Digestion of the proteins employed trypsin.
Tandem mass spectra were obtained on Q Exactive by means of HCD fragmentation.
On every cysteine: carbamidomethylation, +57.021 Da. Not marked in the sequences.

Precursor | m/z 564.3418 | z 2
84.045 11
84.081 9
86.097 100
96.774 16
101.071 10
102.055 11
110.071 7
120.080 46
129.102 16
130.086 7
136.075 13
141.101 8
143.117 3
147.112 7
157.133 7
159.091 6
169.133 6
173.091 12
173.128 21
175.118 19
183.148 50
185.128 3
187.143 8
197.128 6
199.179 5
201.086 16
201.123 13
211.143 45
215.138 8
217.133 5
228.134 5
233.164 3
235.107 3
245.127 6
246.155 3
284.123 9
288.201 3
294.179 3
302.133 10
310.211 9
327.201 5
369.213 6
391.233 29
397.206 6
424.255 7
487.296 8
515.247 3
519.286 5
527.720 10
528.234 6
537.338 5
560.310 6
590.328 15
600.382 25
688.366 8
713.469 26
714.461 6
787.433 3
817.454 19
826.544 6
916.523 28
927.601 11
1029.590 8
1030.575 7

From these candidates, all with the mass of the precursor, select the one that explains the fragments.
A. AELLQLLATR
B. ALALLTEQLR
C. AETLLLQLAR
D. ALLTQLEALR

Best fit: C
b and y ions with a match: 3 for A, 3 for B, 9 for C and 3 for D.

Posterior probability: 99%
Interpreted peaks:
Imm-E-18: 84.045
Imm-L/I: 86.097
Imm-Q: 101.071
Imm-E: 102.055
a2: 173.091
y1: 175.118
b2: 201.086
y2: 246.155
b3-18: 284.123
b3: 302.133
b4-18: 397.206
y4: 487.296
y5: 600.382
y6: 713.469
y7: 826.544
y8: 927.601